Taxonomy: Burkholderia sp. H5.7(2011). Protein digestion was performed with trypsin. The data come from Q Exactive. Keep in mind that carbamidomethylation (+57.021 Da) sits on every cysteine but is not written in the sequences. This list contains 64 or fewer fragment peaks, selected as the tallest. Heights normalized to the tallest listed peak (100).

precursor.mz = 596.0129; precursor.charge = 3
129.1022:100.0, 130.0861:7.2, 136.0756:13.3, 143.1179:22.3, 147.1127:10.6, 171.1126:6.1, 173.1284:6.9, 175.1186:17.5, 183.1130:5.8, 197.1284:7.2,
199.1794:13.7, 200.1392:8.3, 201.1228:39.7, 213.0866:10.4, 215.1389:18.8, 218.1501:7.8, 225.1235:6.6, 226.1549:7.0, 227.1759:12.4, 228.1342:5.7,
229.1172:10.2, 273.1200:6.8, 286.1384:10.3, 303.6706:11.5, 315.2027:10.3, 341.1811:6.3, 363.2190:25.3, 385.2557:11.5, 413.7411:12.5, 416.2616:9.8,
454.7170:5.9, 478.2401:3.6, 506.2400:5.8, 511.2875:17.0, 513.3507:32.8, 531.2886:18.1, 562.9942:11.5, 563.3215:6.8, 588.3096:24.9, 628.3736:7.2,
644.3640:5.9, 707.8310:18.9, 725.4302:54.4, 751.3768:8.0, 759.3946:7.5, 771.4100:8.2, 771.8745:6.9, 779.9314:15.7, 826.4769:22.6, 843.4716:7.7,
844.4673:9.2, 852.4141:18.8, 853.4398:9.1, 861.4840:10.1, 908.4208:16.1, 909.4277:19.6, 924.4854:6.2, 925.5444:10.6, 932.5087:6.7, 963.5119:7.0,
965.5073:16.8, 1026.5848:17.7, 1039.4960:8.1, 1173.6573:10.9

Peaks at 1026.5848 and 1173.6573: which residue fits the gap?
The residue matching the gap of 147.0725 is phenylalanine (F), residue mass 147.0684.

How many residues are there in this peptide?
A total of 16 residues.

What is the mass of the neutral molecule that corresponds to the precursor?
1785.017 Da, obtained as 3 × (m/z − 1.00728).

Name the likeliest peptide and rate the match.
VKGNTLFTVTPDKPLR
Reliability: 0.99
Lower-ranked matches: n/a

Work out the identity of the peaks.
[(175.1186, "y1"), (385.2557, "y3"), (513.3507, "y4"), (628.3736, "y5"), (725.4302, "y6"), (363.2190, "y6^2"), (826.4769, "y7"), (413.7411, "y7^2"), (925.5444, "y8"), (1026.5848, "y9"), (1173.6573, "y10"), (779.9314, "y14^2"), (861.4840, "b8"), (771.4100, "y14-17^2"), (843.4716, "b8-18"), (273.1200, "internal-GNT"), (341.1811, "internal-PDK")]

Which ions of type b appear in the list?
b8.

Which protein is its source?
CBS domain-containing protein (WT26_10585, A0A1B4PR46, Burkholderia cepacia), residues 9 to 24 (other genes whose proteins hold it: 5).

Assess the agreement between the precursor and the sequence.
The calculated m/z is 596.0122, so the error is +1.1 ppm.

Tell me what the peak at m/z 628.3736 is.
The peak at m/z 628.3736 comes from y5, that is, the last 5 residues (DKPLR), charge 1+.